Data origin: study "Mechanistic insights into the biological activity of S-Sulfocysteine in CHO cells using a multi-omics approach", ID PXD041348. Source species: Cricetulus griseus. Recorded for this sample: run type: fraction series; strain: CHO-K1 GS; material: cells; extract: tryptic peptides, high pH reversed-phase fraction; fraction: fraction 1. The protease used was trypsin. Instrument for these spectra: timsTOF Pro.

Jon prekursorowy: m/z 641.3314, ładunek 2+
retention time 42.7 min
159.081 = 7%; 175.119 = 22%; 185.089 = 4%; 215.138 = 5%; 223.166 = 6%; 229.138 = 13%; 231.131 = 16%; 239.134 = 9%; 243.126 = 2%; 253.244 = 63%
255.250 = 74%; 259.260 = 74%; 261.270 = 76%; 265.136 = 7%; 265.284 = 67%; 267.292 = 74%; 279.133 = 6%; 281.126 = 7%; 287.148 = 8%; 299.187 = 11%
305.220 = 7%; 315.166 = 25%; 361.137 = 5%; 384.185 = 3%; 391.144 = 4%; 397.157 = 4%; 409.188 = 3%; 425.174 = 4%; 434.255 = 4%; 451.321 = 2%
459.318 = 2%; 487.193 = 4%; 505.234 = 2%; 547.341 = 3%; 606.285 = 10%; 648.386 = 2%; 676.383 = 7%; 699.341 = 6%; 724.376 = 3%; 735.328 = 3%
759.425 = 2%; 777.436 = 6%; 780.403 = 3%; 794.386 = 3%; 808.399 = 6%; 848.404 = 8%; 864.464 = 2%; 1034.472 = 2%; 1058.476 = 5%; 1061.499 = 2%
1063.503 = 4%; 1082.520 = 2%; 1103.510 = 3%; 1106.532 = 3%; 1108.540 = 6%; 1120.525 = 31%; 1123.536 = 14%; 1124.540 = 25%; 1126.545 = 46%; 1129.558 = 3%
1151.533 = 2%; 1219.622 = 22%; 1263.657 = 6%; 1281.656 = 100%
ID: (+304.21)-ELETSQDR
Posterior probability: 90%
Molecular formula: C46[13C]7H89N13[15N]2O21; Calculated monoisotopic mass: 1280.6533 Da; Mass error: -3.9 ppm; Matched intensity: 18%; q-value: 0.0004; Protein: Nucleoprotein TPR (Tpr, A0A8C2MUJ2); Protein positions: 168-175; Species: Cricetulus griseus; Precursor neutral mass: 1280.648 Da
Explained peaks:
* 1281.656 = precursor
* 175.119 = y1
* 606.285 = y5
* 848.404 = y7
* 676.383 = b3
* 777.436 = b4
* 434.255 = b1
* 547.341 = b2
* 735.328 = y6
* 864.464 = b5
* 505.234 = y4
* 648.386 = a3
* 759.425 = b4-H2O